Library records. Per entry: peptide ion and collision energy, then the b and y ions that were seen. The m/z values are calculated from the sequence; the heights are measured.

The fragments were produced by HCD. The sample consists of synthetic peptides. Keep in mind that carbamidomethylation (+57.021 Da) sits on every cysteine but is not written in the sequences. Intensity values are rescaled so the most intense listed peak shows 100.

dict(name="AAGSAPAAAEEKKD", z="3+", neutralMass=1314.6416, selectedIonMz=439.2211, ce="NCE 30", msms=[(526.262, 100, "b7"), (719.357, 100, "y6"), (790.394, 87, "y7"), (455.225, 73, "b6"), (479.746, 63, "y9 2+"), (648.320, 57, "y5"), (262.140, 45, "y2"), (360.182, 44, "y6 2+"), (861.431, 44, "y8"), (143.081, 42, "b2"), (390.235, 37, "y3"), (519.277, 35, "y4"), (134.045, 34, "y1"), (597.299, 31, "b8"), (287.135, 30, "b4"), (395.701, 30, "y7 2+"), (358.172, 20, "b5"), (958.484, 18, "y9"), (431.219, 14, "y8 2+")])

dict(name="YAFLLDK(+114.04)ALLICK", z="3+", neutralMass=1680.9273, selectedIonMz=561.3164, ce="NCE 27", msms=[(724.421, 100, "y11 2+"), (533.312, 77, "y4"), (307.143, 56, "y2"), (235.108, 55, "b2"), (646.396, 50, "y5"), (717.433, 50, "y6"), (420.228, 49, "y3"), (594.344, 41, "y9 2+"), (650.886, 36, "y10 2+"), (147.113, 27, "y1"), (537.802, 26, "y8 2+"), (1074.598, 24, "y8"), (382.176, 19, "b3"), (1187.682, 19, "y9")])

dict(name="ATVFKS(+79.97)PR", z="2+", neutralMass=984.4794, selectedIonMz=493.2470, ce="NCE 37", msms=[(272.172, 100, "y2"), (175.119, 20, "y1"), (173.092, 17, "b2"), (714.322, 13, "b6"), (357.665, 8, "b6 2+"), (567.265, 6, "y4"), (439.170, 5, "y3"), (813.402, 3, "y6"), (407.205, 2, "y6 2+"), (284.136, 1, "y4 2+"), (419.229, 1, "b4")])

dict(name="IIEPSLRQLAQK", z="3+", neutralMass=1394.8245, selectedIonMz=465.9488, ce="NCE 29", msms=[(520.814, 100, "y9 2+"), (585.336, 86, "y10 2+"), (641.878, 47, "y11 2+"), (227.175, 18, "b2"), (147.113, 8, "y1"), (1040.621, 8, "y9"), (346.208, 5, "y3"), (275.171, 4, "y2"), (472.288, 3, "y8 2+"), (356.218, 2, "b3"), (943.568, 2, "y8"), (587.351, 1, "y5"), (743.452, 1, "y6")])

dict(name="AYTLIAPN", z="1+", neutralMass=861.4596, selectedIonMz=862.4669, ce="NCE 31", msms=[(230.114, 100, "y2"), (336.155, 70, "b3"), (449.239, 43, "b4"), (301.151, 39, "y3"), (235.108, 21, "b2"), (562.324, 15, "b5"), (633.361, 7, "b6")])

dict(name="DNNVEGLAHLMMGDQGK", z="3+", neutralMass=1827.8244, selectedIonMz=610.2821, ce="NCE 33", msms=[(230.077, 100, "b2"), (693.829, 76, "y13 2+"), (629.308, 71, "y12 2+"), (766.322, 69, "y7"), (879.406, 59, "y8"), (344.120, 47, "b3"), (635.282, 44, "y6"), (508.736, 42, "y9 2+"), (332.193, 38, "y3"), (147.113, 33, "y1"), (1016.465, 32, "y9"), (204.134, 31, "y2"), (504.241, 30, "y5"), (544.255, 28, "y10 2+"), (743.363, 27, "y14 2+"), (1087.502, 18, "y10"), (800.385, 14, "y15 2+"), (443.188, 10, "b4"), (600.797, 9, "y11 2+"), (447.220, 8, "y4"), (1257.608, 5, "y12"), (1386.650, 4, "y13")])

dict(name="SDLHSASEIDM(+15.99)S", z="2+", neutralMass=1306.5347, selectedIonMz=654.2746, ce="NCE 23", msms=[(601.753, 100, "b11 2+"), (940.437, 93, "b9"), (368.112, 83, "y3"), (528.236, 80, "b10 2+"), (1055.464, 74, "b10"), (253.085, 63, "y2"), (827.353, 55, "b8"), (481.196, 21, "y4"), (611.278, 20, "b6"), (698.310, 16, "b7"), (453.209, 14, "b4"), (540.241, 7, "b5"), (610.239, 5, "y5"), (697.271, 5, "y6"), (470.722, 4, "b9 2+"), (553.245, 3, "y10 2+"), (106.050, 2, "y1"), (203.066, 2, "b2"), (414.180, 2, "b8 2+"), (610.759, 2, "y11 2+"), (855.340, 2, "y8"), (1202.499, 2, "b11"), (316.150, 1, "b3"), (992.399, 1, "y9"), (1105.483, 1, "y10")])

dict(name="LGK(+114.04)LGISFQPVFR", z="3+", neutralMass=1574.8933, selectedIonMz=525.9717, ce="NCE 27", msms=[(518.309, 100, "y4"), (646.367, 16, "y5"), (259.658, 13, "y4 2+"), (696.440, 13, "b6"), (783.472, 12, "b7"), (526.335, 8, "b4"), (583.356, 7, "b5"), (413.251, 6, "b3"), (793.436, 6, "y6"), (880.468, 6, "y7"), (930.541, 6, "b8"), (322.187, 4, "y2"), (421.256, 3, "y3"), (529.803, 3, "b9 2+"), (171.113, 2, "b2"), (175.119, 2, "y1"), (392.240, 2, "b7 2+"), (465.774, 2, "b8 2+"), (731.912, 2, "y12 2+"), (1058.599, 2, "b9"), (323.687, 1, "y5 2+"), (397.221, 1, "y6 2+"), (703.401, 1, "y11 2+")])

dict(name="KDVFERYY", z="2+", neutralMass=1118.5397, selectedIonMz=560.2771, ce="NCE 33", msms=[(991.452, 100, "y7"), (876.425, 55, "y6"), (777.357, 52, "y5"), (182.081, 16, "y1"), (630.288, 16, "y4"), (244.129, 11, "b2"), (501.246, 11, "y3"), (343.198, 6, "b3"), (388.208, 3, "b6 2+"), (469.740, 3, "b7 2+"), (345.145, 2, "y2")])

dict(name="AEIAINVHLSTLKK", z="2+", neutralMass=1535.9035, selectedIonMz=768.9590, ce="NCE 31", msms=[(385.208, 100, "b4"), (314.171, 94, "b3"), (1039.626, 87, "y9"), (201.087, 86, "b2"), (826.515, 60, "y7"), (1152.710, 46, "y10"), (612.377, 43, "y11 2+"), (1223.747, 43, "y11"), (668.919, 41, "y12 2+"), (576.372, 29, "y5"), (925.583, 29, "y8"), (576.859, 26, "y10 2+"), (275.208, 25, "y2"), (147.113, 24, "y1"), (689.456, 23, "y6"), (498.292, 13, "b5"), (711.404, 12, "b7"), (848.462, 12, "b8"), (961.547, 12, "b9"), (520.317, 11, "y9 2+"), (1336.831, 10, "y12"), (733.440, 9, "y13 2+"), (1262.710, 7, "b12"), (489.340, 6, "y4"), (388.292, 5, "y3"), (1149.626, 4, "b11"), (1390.805, 4, "b13"), (1048.579, 3, "b10"), (413.761, 2, "y7 2+")])

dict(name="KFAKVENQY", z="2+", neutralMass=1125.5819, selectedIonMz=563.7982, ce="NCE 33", msms=[(182.081, 100, "y1"), (851.426, 74, "y7"), (817.457, 45, "b7"), (998.494, 45, "y8"), (347.208, 42, "b3"), (409.232, 42, "b7 2+"), (703.414, 34, "b6"), (473.261, 29, "b8 2+"), (475.303, 26, "b4"), (276.171, 21, "b2"), (574.371, 18, "b5"), (945.515, 18, "b8"), (310.140, 16, "y2"), (780.389, 16, "y6"), (424.183, 8, "y3"), (352.211, 5, "b6 2+"), (553.225, 5, "y4"), (652.294, 3, "y5")])

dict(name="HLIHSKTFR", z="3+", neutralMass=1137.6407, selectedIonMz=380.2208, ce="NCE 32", msms=[(251.150, 100, "b2"), (423.235, 84, "y3"), (175.119, 63, "y1"), (638.362, 62, "y5"), (364.234, 48, "b3"), (388.214, 37, "y6 2+"), (551.330, 32, "y4"), (322.187, 18, "y2"), (775.421, 15, "y6"), (319.685, 7, "y5 2+"), (444.756, 6, "y7 2+"), (501.293, 6, "b4"), (276.169, 3, "y4 2+"), (294.666, 3, "b5 2+"), (409.238, 2, "b7 2+")])